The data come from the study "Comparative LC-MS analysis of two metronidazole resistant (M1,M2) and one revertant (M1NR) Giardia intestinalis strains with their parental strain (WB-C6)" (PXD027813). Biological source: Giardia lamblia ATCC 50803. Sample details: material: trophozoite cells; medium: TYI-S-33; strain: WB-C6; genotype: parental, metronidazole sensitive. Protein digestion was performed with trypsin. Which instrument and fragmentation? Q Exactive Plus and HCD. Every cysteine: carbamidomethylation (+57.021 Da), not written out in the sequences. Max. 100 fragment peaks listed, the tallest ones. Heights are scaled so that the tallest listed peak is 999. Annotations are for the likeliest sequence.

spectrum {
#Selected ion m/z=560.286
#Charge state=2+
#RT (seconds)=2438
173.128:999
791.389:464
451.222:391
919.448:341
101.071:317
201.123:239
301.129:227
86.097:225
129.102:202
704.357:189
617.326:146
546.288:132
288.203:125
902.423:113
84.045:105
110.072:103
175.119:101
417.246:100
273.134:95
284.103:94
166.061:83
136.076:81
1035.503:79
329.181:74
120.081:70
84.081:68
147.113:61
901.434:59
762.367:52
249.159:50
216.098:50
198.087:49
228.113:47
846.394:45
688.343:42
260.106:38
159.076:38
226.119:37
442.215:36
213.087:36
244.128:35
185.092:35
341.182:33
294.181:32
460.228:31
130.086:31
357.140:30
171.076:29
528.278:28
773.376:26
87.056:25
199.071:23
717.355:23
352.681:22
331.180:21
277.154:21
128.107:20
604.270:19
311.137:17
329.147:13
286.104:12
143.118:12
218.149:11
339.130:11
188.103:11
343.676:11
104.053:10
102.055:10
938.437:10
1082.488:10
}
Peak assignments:
immonium E-H2O	84.045
immonium L/I	86.097
immonium Q	101.071
immonium E	102.055
internal SA	159.076
a2	173.128
y1	175.119
internal QS-CO	188.103
internal QS-H2O	198.087
b2	201.123
internal QS	216.098
y2	288.203
b3	329.181
y6-H2O++	343.676
y6++	352.681
y3	417.246
y8-H2O++	451.222
y8++	460.228
y4-H2O	528.278
y4	546.288
y5	617.326
y6	704.357
y7-H2O	773.376
y7	791.389
y8-H2O	901.434
y8-NH3	902.423
y8	919.448
Peptide matches: {"SIQSSAEELR": "99%"}
Theoretical neutral mass: 1118.5568 Da | Intensity explained: 68% | Bonds covered: 8 of 9 | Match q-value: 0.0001 | Protein: Uncharacterized protein (GL50803_0013584, A8BYL1) | Location: 49-58 | Neutral mass: 1118.557 Da